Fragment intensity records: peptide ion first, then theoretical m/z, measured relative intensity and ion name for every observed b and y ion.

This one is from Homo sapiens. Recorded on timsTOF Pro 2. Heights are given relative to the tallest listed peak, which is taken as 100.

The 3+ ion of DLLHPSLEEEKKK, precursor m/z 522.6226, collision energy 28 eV
229.118 88 (b2)
240.134 91 (b4^2)
275.208 57 (y2)
342.202 13 (b3)
403.303 48 (y3)
452.261 67 (y7^2)
453.240 32 (b8^2)
479.261 15 (b4)
495.777 65 (y8^2)
517.761 51 (b9^2)
532.345 68 (y4)
544.303 27 (y9^2)
582.283 32 (b10^2)
612.833 51 (y10^2)
661.388 55 (y5)
663.346 19 (b6)
669.375 100 (y11^2)
710.378 16 (b12^2)
776.430 31 (b7)
790.430 33 (y6)
905.473 27 (b8)
990.547 15 (y8)
1087.599 48 (y9)

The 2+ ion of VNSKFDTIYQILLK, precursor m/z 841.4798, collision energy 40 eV
214.119 82 (b2)
260.197 82 (y2)
301.151 51 (b3)
373.281 31 (y3)
429.246 44 (b4)
486.365 31 (y4)
576.314 69 (b5)
614.424 100 (y5)
691.341 14 (b6)
777.487 55 (y6)
792.389 61 (b7)
890.571 82 (y7)
905.473 87 (b8)
991.619 69 (y8)
1068.536 62 (b9)
1106.646 31 (y9)
1196.595 52 (b10)
1253.714 97 (y10)
1309.679 17 (b11)
1422.763 15 (b12)
1468.841 39 (y12)
1535.847 17 (b13)

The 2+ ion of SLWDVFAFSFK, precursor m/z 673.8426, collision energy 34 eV
294.181 37 (y2)
381.213 32 (y3)
387.203 17 (b3)
502.230 31 (b4)
528.282 31 (y4)
599.319 29 (y5)
601.298 17 (b5)
746.387 74 (y6)
819.404 33 (b7)
845.456 39 (y7)
960.483 100 (y8)
1146.562 55 (y9)

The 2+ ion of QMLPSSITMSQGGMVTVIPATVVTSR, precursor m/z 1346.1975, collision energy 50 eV
363.199 27 (y3)
462.267 100 (y4)
830.473 79 (y8)
858.439 20 (b8)
943.557 86 (y9)
1042.625 20 (y10)
1076.511 46 (b10)
1143.673 27 (y11)
1242.742 39 (y12)
1261.592 45 (b12)
1430.804 18 (y14)
1449.653 21 (b14)
1615.884 21 (y16)

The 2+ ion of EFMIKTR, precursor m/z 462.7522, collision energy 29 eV
276.167 48 (y2)
277.118 7 (b2)
404.262 82 (y3)
408.159 28 (b3)
517.346 100 (y4)
648.386 99 (y5)
750.385 6 (b6)
795.455 55 (y6)

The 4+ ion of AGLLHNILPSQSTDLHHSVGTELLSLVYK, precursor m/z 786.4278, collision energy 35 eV
310.176 30 (y2)
355.234 25 (b4)
360.214 47 (b7^2)
409.245 26 (y3)
416.756 32 (b8^2)
418.268 11 (y7^2)
465.282 10 (b9^2)
492.293 31 (b5)
508.798 6 (b10^2)
522.329 26 (y4)
606.336 26 (b6)
609.361 18 (y5)
616.343 5 (b12^2)
719.420 86 (b7)
722.445 36 (y6)
723.404 26 (y13^2)
791.933 11 (y14^2)
832.504 100 (b8)
835.529 23 (y7)
848.475 19 (y15^2)
849.452 5 (b16^2)
905.989 21 (y16^2)
956.512 23 (y17^2)
964.571 19 (y8)
1000.028 26 (y18^2)
1039.542 27 (b20^2)
1064.058 13 (y19^2)
1090.066 24 (b21^2)
1107.574 42 (y20^2)
1122.641 21 (y10)
1144.647 19 (b11)
1154.588 20 (b22^2)
1156.100 58 (y21^2)
1211.130 23 (b23^2)
1212.642 15 (y22^2)
1269.184 16 (y23^2)
1308.741 26 (y12)
1445.800 16 (y13)
1560.838 13 (b15)

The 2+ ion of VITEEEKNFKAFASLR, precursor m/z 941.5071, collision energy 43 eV
314.207 42 (b3)
375.235 55 (y3)
443.250 98 (b4)
446.272 77 (y4)
572.293 66 (b5)
593.341 100 (y5)
664.378 15 (y6)
701.335 91 (b6)
792.473 88 (y7)
829.430 34 (b7)
943.473 46 (b8)
1053.584 18 (y9)
1090.542 35 (b9)
1181.679 17 (y10)
1218.636 34 (b10)
1289.674 51 (b11)
1310.722 42 (y11)
1436.742 17 (b12)
1439.764 55 (y12)
1568.807 17 (y13)
1669.854 15 (y14)

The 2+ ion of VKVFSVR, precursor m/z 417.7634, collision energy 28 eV
327.239 7 (b3)
361.219 9 (y3)
508.288 59 (y4)
561.340 10 (b5)
607.356 100 (y5)
735.451 13 (y6)

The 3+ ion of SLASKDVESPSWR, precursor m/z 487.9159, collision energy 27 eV
273.145 44 (y4^2)
448.230 48 (y3)
545.283 81 (y4)
552.278 62 (y9^2)
595.794 29 (y10^2)
602.314 44 (b6)
631.312 48 (y11^2)
632.315 85 (y5)
687.854 8 (y12^2)
761.358 100 (y6)
830.425 39 (b8)
860.426 8 (y7)
917.457 8 (b9)
975.453 61 (y8)

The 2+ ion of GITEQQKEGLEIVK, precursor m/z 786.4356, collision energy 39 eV
246.181 91 (y2)
272.160 36 (b3)
359.265 29 (y3)
401.203 13 (b4)
488.308 100 (y4)
529.262 27 (b5)
601.392 27 (y5)
657.320 15 (b6)
658.413 13 (y6)
785.415 28 (b7)
787.456 69 (y7)
914.458 13 (b8)
915.551 51 (y8)
971.479 29 (b9)
1043.609 26 (y9)
1084.563 73 (b10)
1171.668 14 (y10)
1213.606 69 (b11)
1300.711 13 (y11)
1326.690 56 (b12)
1401.758 28 (y12)
1425.758 35 (b13)

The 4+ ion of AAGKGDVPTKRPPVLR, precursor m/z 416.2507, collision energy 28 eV
288.203 13 (y2)
483.814 100 (y8^2)
484.324 34 (y4)
500.246 36 (b6)
532.340 36 (y9^2)
581.377 11 (y5)
581.875 28 (y10^2)
639.388 6 (y11^2)
667.899 32 (y12^2)

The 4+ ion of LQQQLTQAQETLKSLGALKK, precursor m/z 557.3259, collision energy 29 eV
275.208 43 (y2)
370.208 46 (b3)
498.267 15 (b4)
516.350 100 (y5)
529.850 68 (y10^2)
594.372 60 (y11^2)
611.351 69 (b5)
693.919 54 (y13^2)
712.399 17 (b6)
844.561 38 (y8)
1058.693 18 (y10)

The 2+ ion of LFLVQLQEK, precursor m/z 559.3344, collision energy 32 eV
261.160 51 (b2)
374.244 22 (b3)
404.214 60 (y3)
473.312 31 (b4)
517.298 47 (y4)
645.357 30 (y5)
744.425 100 (y6)
857.509 97 (y7)
1004.578 45 (y8)

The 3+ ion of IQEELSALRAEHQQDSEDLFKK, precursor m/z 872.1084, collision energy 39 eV
242.150 57 (b2)
275.208 74 (y2)
371.193 70 (b3)
422.276 100 (y3)
500.235 45 (b4)
535.360 64 (y4)
555.277 30 (y9^2)
613.319 32 (b5)
689.360 13 (b12^2)
700.351 28 (b6)
753.389 14 (b13^2)
865.926 13 (y14^2)
866.462 45 (y7)
874.932 62 (b15^2)
957.987 16 (y16^2)
981.489 13 (y8)
982.969 92 (b17^2)
1001.503 61 (y17^2)
1040.483 63 (b18^2)
1058.045 20 (y18^2)
1109.547 13 (y9)
1122.566 30 (y19^2)
1170.559 49 (b20^2)
1187.088 57 (y20^2)
1234.606 16 (b21^2)
1237.606 32 (y10)
1240.653 28 (b11)
1251.117 39 (y21^2)